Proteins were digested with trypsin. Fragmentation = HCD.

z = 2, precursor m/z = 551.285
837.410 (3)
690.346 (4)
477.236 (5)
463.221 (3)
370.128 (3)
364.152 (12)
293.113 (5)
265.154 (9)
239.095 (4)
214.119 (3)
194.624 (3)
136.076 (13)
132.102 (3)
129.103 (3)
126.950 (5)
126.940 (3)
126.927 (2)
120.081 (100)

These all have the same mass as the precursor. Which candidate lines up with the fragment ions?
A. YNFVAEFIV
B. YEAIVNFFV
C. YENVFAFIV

Final answer: B, YEAIVNFFV. Ion types: b and y; matched: 0 for A, 6 for B and 1 for C.

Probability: 99%
Peak labels: immonium F at 120.081, immonium Y at 136.076, int. VN at 214.119, y2 at 265.154, b2 at 293.113, b3 at 364.152, b4 at 477.236, b6 at 690.346, b7 at 837.410